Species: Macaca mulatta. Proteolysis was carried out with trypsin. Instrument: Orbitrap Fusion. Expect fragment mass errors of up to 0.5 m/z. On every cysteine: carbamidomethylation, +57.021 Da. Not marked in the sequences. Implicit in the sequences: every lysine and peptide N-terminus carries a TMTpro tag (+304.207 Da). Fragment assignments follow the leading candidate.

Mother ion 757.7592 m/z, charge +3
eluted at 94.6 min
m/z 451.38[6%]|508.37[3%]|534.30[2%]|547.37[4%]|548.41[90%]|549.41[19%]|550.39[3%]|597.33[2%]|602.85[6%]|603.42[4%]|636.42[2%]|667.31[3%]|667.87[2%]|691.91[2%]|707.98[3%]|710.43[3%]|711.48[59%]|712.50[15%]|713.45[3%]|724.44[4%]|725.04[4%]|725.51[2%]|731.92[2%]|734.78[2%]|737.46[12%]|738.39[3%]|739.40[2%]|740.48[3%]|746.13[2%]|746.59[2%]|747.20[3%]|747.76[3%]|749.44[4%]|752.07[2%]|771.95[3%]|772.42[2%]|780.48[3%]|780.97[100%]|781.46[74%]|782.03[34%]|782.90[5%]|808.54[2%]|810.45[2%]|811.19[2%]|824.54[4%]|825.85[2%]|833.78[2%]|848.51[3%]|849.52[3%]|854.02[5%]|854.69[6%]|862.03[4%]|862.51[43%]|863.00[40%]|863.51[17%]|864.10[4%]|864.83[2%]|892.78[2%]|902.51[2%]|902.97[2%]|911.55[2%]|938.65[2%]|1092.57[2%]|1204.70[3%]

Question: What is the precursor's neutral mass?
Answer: 2270.256 Da, calculated as (m/z − 1.00728) × 3.

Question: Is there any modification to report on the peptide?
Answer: No, none to report.

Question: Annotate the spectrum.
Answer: b11++ = 780.97, y2 = 548.41, y3 = 711.48, b12++ = 862.51, y2 13C = 549.41, y3 13C = 712.50, b4 = 737.46, y1 = 451.38, b8++ = 602.85, y4 = 824.54, b10++ = 724.44, b11-H2O++ = 771.95, b4 13C = 738.39, b8 = 1204.70, b3 = 636.42, y5 = 938.65

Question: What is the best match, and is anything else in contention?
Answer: MSLTPEQIENIYPK
Match probability: 0.98
Alternative assignments: nothing close

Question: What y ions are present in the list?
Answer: y1, y2, y3, y4 and y5.

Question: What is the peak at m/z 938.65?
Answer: The peak at m/z 938.65 is the ion y5, which here means the last 5 residues (NIYPK), charge 1+.

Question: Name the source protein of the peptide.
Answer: Thioredoxin domain-containing protein 3 (NME8, F6QHM5), residues 486 to 499; it is shared, with other genes numbering 1.

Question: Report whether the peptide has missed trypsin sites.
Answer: None.